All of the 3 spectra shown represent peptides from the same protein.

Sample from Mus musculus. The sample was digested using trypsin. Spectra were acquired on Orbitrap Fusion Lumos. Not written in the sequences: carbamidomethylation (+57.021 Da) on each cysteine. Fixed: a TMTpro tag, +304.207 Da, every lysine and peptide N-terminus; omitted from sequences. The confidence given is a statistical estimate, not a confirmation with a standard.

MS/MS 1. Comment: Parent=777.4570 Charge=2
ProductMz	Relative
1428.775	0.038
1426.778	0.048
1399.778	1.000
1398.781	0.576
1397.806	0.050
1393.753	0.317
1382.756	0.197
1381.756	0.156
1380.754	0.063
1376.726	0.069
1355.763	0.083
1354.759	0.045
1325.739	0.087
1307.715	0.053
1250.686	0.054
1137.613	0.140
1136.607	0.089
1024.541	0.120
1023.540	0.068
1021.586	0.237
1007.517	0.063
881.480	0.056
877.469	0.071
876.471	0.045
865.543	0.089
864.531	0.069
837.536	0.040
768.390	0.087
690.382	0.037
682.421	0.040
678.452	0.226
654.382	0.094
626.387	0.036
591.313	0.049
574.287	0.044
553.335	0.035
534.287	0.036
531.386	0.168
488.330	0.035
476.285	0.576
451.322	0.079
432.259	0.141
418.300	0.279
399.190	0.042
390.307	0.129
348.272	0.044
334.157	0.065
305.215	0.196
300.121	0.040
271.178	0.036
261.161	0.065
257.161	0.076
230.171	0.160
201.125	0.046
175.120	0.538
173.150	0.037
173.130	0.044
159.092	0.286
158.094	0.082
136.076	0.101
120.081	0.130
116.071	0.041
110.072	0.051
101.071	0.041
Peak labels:
- 175.120: y1
- 476.285: y4
- 591.313: y5
- 690.382: y6
- 1023.540: y8
- 1136.607: y9
- 418.300: b1
- 531.386: b2
- 678.452: b3
- 864.531: b4
- 158.094: y1-NH3
- 257.161: y2-NH3
- 574.287: y5-NH3
- 390.307: a1
- 120.081: F immonium
- 159.092: W immonium
- 305.215: cleaved tag
Sequence: LLFWVDTTVR
Match confidence: very strong

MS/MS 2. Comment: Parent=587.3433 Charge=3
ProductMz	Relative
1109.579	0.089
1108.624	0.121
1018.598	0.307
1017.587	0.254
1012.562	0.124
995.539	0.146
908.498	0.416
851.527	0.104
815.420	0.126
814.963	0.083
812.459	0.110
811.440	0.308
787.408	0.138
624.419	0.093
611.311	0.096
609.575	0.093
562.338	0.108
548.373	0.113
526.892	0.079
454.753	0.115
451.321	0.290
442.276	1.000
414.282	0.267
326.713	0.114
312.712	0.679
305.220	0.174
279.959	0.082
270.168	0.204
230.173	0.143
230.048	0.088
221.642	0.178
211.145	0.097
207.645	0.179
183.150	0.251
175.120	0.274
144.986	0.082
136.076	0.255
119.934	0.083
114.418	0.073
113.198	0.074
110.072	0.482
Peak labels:
- 175.120: y1
- 811.440: y8
- 908.498: y9
- 454.753: y9^2
- 995.539: y10
- 1108.624: y11
- 442.276: b1
- 221.642: b1^2
- 270.168: b2^2
- 326.713: b3^2
- 414.282: a1
- 624.419: a3
- 183.150: PL-CO internal
- 211.145: PL internal
- 110.072: H immonium
Sequence: HPLLSPGGPQSPLR
Match confidence: very strong

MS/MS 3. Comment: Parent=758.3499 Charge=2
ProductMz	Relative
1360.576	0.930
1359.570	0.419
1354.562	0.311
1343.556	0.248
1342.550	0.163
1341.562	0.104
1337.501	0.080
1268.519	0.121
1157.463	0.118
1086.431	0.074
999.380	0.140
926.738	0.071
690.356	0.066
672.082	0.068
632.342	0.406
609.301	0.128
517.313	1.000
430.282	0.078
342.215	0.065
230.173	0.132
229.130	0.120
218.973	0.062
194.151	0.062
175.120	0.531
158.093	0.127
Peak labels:
- 175.120: y1
- 430.282: y4
- 517.313: y5
- 632.342: y6
- 609.301: b3
- 999.380: b6
- 1086.431: b7
- 1157.463: b8
- 1341.562: b10
- 158.093: y1-NH3
- 229.130: y2-NH3
- 342.215: y3-NH3
Sequence: SGCCDDSALAR
Match confidence: very strong

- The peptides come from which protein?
  Calmodulin-regulated spectrin-associated protein 3 (Camsap3, Q80VC9).

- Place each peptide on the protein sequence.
  LLFWVDTTVR (169-178), HPLLSPGGPQSPLR (358-371), SGCCDDSALAR (1023-1033).

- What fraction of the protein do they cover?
  The peptides include 35 of the 1252 residues of the protein (3%).